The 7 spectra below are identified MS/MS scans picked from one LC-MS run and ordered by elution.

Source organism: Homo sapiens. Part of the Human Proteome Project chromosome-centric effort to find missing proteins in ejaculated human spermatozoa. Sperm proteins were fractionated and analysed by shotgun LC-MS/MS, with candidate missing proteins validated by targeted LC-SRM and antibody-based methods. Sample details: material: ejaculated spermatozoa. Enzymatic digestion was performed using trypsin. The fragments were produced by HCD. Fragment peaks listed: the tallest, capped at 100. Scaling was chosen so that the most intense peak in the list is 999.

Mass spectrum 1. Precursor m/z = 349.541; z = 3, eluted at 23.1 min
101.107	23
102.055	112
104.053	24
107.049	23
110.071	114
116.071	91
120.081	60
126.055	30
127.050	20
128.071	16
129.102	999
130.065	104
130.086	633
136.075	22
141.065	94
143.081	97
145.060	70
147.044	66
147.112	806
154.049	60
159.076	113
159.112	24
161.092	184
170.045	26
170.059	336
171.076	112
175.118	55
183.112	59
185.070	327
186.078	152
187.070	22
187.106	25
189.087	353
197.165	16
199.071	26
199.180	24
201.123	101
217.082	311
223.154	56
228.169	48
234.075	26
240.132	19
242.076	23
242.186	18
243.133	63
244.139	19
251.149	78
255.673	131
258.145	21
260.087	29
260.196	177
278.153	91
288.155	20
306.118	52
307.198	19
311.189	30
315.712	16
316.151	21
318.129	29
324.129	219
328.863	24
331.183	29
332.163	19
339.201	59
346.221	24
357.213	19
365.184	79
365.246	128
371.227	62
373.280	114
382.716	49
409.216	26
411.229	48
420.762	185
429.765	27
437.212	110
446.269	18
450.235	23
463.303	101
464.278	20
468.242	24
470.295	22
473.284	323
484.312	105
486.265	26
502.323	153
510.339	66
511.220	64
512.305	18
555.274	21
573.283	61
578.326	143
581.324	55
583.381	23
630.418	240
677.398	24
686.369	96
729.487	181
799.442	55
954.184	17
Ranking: {"TSEVKQ[Deamidated]LIK": "almost certain, 99%"}
Modifications: deamidation on Q6; Chemical formula: C46H83N11O16
Fragment matches: 129.102 -> y1-H2O | 147.112 -> y1 | 130.086 -> y1-NH3 | 189.087 -> b2 | 473.284 -> y8++ | 630.418 -> y5 | 420.762 -> y7-H2O++ | 161.092 -> a2 | 729.487 -> y6 | 260.196 -> y2 | 502.323 -> y4 | 365.246 -> y6++ | 373.280 -> y3 | 102.055 -> imm E | 171.076 -> b2-H2O | 484.312 -> y4-H2O | 371.227 -> internal KQ[Deamidated]L | 339.201 -> internal EVK-H2O | 318.129 -> b3 | 429.765 -> y7++ | 101.107 -> imm K | 470.295 -> internal VKQ[Deamidated]L | 316.151 -> internal SEV | 464.278 -> y8-H2O++ | 307.198 -> y5-NH3++ | 357.213 -> internal EVK | 242.186 -> y2-H2O | 315.712 -> y5++

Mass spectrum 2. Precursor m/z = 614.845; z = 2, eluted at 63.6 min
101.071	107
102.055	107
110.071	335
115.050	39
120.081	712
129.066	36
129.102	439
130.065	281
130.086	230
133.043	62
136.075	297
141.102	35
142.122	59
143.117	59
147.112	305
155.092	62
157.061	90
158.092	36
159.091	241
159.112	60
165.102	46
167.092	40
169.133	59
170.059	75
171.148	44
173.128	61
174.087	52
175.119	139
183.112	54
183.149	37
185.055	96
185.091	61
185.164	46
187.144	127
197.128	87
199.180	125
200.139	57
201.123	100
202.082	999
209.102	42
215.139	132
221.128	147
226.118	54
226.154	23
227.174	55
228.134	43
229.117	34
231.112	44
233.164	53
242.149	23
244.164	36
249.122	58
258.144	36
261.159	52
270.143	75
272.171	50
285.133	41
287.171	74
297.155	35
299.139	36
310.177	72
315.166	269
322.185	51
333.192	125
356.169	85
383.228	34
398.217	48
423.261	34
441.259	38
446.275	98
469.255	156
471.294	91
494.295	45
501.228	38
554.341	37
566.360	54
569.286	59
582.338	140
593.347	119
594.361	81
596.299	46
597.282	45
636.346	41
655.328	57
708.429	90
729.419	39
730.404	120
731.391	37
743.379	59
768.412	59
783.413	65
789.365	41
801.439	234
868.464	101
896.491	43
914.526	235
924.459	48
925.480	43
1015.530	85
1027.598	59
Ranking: {"SNIIAHFLWK": "almost certain, 99%"}
Modifications: none; Chemical formula: C60H89N15O13
Fragment matches: 202.082 -> b2 | 120.081 -> imm F | 129.102 -> y1-H2O | 110.071 -> imm H | 147.112 -> y1 | 315.166 -> b3 | 159.091 -> imm W | 914.526 -> y7 | 801.439 -> y6 | 130.086 -> y1-NH3 | 469.255 -> internal IAHF | 199.180 -> internal II-CO | 333.192 -> y2 | 730.404 -> y5 | 593.347 -> y4 | 446.275 -> y3 | 185.055 -> b2-NH3 | 356.169 -> internal AHF | 287.171 -> a3 | 783.413 -> b7 | 1027.598 -> y8 | 200.139 -> internal NI-CO | 227.174 -> internal II | 233.164 -> internal FL-CO | 261.159 -> internal FL | 174.087 -> a2 | 322.185 -> internal IAH | 398.217 -> internal HFL | 228.134 -> internal NI | 896.491 -> b8 | 209.102 -> internal AH | 285.133 -> internal HF | 636.346 -> b6 | 297.155 -> b3-H2O

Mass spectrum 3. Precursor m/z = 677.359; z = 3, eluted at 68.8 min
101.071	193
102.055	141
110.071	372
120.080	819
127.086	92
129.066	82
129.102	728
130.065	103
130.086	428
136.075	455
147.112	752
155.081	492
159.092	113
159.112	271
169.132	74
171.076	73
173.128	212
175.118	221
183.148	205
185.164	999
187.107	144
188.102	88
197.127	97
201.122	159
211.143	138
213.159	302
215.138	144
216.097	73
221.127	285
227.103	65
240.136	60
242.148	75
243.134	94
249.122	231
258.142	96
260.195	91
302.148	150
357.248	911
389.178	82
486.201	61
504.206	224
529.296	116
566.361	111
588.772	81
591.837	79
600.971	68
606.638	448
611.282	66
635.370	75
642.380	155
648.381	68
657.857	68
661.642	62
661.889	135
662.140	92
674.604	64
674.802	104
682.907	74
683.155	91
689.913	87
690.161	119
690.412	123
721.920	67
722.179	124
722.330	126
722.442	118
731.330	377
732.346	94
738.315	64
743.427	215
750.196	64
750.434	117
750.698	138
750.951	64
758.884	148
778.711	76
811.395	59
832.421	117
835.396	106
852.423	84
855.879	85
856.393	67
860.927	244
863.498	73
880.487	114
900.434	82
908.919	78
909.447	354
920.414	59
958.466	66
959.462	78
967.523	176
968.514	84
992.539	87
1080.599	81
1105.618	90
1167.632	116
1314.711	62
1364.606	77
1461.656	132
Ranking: {"VIPGFSDFSLSHTLGDPIK": "almost certain, 99%"}
Modifications: none; Chemical formula: C94H144N22O28
Fragment matches: 185.164 -> a2 | 357.248 -> y3 | 120.080 -> imm F | 147.112 -> y1 | 129.102 -> y1-H2O | 606.638 -> y17+++ | 130.086 -> y1-NH3 | 110.071 -> imm H | 909.447 -> y17++ | 213.159 -> b2 | 860.927 -> y16++ | 504.206 -> internal PGFSD | 743.427 -> y7 | 967.523 -> y9 | 642.380 -> y6 | 302.148 -> internal PGF | 758.884 -> y14++ | 832.421 -> y15++ | 529.296 -> y5 | 1167.632 -> y11 | 880.487 -> y8 | 260.195 -> y2 | 389.178 -> internal PGFS | 1080.599 -> y10 | 657.857 -> y12++ | 1314.711 -> y12

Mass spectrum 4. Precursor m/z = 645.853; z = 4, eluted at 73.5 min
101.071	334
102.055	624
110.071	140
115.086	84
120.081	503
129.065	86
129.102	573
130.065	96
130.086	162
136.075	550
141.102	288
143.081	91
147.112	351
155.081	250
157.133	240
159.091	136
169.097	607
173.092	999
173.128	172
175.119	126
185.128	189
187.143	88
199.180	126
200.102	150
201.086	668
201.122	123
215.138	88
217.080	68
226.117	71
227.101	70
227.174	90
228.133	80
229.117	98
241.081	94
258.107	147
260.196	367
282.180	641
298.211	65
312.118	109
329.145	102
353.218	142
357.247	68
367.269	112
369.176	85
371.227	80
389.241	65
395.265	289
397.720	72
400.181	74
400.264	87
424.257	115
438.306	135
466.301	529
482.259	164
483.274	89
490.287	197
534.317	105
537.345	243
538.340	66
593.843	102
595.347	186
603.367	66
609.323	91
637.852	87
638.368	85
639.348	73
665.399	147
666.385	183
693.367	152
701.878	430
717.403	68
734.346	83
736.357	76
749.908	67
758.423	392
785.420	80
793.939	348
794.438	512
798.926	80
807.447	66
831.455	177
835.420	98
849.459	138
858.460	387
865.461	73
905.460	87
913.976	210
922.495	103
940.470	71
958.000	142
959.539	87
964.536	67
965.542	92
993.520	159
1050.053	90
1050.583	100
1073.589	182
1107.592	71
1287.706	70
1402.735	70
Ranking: {"AEPALLAAQEALDTLNKNNLTELK": "almost certain, 99%"}
Modifications: none; Chemical formula: C112H190N30O39
Fragment matches: 173.092 -> a2 | 201.086 -> b2 | 282.180 -> internal PAL | 102.055 -> imm E | 129.102 -> y1-H2O | 466.301 -> internal PALLA | 794.438 -> y14++ iso1 | 701.878 -> y12++ | 758.423 -> y13++ | 858.460 -> y15++ | 260.196 -> y2 | 147.112 -> y1 | 793.939 -> y14++ | 101.071 -> imm Q | 395.265 -> internal PALL | 913.976 -> y16-NH3++ | 490.287 -> y4 | 595.347 -> b6 | 666.385 -> b7 | 1073.589 -> y9 | 831.455 -> y7 | 482.259 -> b5 | 130.086 -> y1-NH3 | 993.520 -> y18++ | 693.367 -> y12-NH3++ | 958.000 -> y17++ | 849.459 -> y15-H2O++ | 922.495 -> y16++ | 329.145 -> internal AQE | 593.843 -> y10++ | 1050.053 -> y19++ | 959.539 -> y8 | 369.176 -> b4 | 371.227 -> y3-H2O | 785.420 -> y14-NH3++ | 400.181 -> internal AAQE | 865.461 -> b9 | 1402.735 -> y12 | 1287.706 -> y11 | 717.403 -> y6 | 749.908 -> y13-NH3++ | 603.367 -> y5 | 298.211 -> internal ALL | 389.241 -> y3

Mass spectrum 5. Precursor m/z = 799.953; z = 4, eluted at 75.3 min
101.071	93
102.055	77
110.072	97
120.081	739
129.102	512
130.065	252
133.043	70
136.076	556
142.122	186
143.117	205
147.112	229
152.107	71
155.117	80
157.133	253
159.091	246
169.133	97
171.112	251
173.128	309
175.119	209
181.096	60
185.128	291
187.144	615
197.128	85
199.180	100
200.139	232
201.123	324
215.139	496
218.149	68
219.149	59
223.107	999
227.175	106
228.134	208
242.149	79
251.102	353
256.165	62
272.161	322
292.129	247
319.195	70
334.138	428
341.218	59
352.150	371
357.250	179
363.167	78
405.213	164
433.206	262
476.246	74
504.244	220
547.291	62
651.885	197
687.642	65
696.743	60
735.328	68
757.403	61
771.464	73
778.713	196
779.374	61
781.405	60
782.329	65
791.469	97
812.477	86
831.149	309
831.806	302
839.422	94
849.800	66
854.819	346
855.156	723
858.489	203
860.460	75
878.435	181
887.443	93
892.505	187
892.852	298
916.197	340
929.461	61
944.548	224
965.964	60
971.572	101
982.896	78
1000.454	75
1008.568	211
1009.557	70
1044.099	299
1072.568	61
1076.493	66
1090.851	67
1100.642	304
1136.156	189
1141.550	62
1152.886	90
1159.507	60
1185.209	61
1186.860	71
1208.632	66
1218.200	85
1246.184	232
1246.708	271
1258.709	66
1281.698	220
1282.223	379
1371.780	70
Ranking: {"SYTVAIAGYALAQMGRLKGPLLNKFLTTAK": "highly likely, 90%"}
Modifications: none; Chemical formula: C147H242N38O39S
Fragment matches: 223.107 -> a2 | 120.081 -> imm F | 855.156 -> y24+++ iso1 | 136.076 -> imm Y | 129.102 -> y1-H2O | 334.138 -> b3-H2O | 352.150 -> b3 | 251.102 -> b2 | 854.819 -> y24+++ | 916.197 -> y26+++ | 201.123 -> y2-NH3 | 831.149 -> y23+++ | 1100.642 -> y20++ | 1044.099 -> y19++ | 433.206 -> b4-H2O | 292.129 -> internal AGY | 1246.184 -> y23++ | 200.139 -> y2-H2O | 147.112 -> y1 | 944.548 -> y17++ | 504.244 -> b5-H2O | 1008.568 -> y18++ | 651.885 -> y12++ | 1136.156 -> y21++ | 892.505 -> y25+++ | 405.213 -> internal IAGY | 791.469 -> y7-NH3 | 101.071 -> imm Q | 242.149 -> internal IAG | 982.896 -> y28+++ | 319.195 -> y3 | 218.149 -> y2 | 256.165 -> internal AIA | 1072.568 -> b21-H2O++ | 341.218 -> internal LLN

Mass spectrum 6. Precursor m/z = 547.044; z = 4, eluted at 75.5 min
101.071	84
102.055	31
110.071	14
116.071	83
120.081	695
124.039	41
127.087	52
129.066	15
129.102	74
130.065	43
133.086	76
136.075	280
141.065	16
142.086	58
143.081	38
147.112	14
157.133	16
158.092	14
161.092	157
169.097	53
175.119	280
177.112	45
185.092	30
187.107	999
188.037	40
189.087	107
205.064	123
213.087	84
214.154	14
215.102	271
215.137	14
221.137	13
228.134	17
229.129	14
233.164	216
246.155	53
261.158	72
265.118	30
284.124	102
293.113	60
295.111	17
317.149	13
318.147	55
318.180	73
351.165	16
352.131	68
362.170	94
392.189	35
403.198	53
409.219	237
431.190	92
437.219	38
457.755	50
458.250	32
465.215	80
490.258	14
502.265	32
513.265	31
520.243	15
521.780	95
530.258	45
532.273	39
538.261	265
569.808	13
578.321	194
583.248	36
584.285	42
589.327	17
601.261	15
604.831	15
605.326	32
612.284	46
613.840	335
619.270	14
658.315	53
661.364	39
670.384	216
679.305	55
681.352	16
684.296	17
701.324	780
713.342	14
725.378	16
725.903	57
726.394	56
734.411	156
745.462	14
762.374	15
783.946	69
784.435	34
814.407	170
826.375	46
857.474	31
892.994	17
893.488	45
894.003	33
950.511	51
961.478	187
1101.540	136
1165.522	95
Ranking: {"TSPDAFVQIALQLAHFRDR": "almost certain, 99%"}
Modifications: none; Chemical formula: C98H153N29O28
Fragment matches: 120.081 -> imm F | 613.840 -> y10++ | 175.119 -> y1 | 670.384 -> y11++ | 578.321 -> y9++ | 161.092 -> a2 | 734.411 -> y12++ | 189.087 -> b2 | 284.124 -> internal PDA | 521.780 -> y8++ | 431.190 -> internal PDAF | 101.071 -> imm Q | 318.180 -> internal AFV | 783.946 -> y13++ | 725.903 -> y12-NH3++ | 658.315 -> internal PDAFVQ | 950.511 -> y16++ | 457.755 -> y7++ | 530.258 -> internal PDAFV | 605.326 -> y10-NH3++ | 513.265 -> y8-NH3++ | 857.474 -> y14++ | 892.994 -> y15++ | 604.831 -> y10-H2O++ | 601.261 -> b6-H2O | 158.092 -> y1-NH3 | 110.071 -> imm H | 619.270 -> b6 | 713.342 -> y5-NH3 | 569.808 -> y9-NH3++

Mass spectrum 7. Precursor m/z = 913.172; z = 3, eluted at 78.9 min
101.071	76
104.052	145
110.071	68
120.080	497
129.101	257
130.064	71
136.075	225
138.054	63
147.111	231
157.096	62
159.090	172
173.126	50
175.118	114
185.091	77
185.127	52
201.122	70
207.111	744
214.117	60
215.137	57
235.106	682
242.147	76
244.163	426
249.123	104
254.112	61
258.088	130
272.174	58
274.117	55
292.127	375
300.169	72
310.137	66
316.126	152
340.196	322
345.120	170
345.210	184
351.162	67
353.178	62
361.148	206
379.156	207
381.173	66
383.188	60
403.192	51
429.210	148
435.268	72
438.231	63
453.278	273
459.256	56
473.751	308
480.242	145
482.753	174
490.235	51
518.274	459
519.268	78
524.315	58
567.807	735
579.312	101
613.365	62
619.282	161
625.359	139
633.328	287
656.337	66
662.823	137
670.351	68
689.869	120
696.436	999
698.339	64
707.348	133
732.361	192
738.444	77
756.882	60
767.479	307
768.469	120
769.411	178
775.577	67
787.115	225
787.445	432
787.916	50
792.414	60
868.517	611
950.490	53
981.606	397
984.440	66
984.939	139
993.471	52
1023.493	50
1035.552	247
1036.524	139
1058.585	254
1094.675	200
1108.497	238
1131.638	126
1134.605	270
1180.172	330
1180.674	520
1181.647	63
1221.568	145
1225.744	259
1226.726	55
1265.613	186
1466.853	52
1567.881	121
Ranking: {"SFGSPPDAVVNVTAAVMILTAPGGKIPK": "highly likely, 90%"}
Modifications: none; Chemical formula: C124H205N31O36S
Fragment matches: 696.436 -> y7 | 207.111 -> a2 | 235.106 -> b2 | 868.517 -> y9 | 1180.674 -> y24++ iso1 | 120.080 -> imm F | 244.163 -> y2 | 981.606 -> y10 | 292.127 -> b3 | 1180.172 -> y24++ | 340.196 -> internal PGGK | 767.479 -> y8 | 453.278 -> internal PGGKI | 1225.744 -> y12 | 129.101 -> y1-H2O | 147.111 -> y1 | 379.156 -> b4 | 361.148 -> b4-H2O | 1094.675 -> y11 | 480.242 -> internal PPDAV | 104.052 -> imm M | 1131.638 -> y23++ | 1567.881 -> y16 | 579.312 -> internal PPDAVV | 242.147 -> internal AAV | 351.162 -> a4 | 381.173 -> internal PPDA | 310.137 -> internal PPD | 613.365 -> y12++ | 383.188 -> internal PDAV | 459.256 -> internal MILT | 274.117 -> b3-H2O | 1466.853 -> y15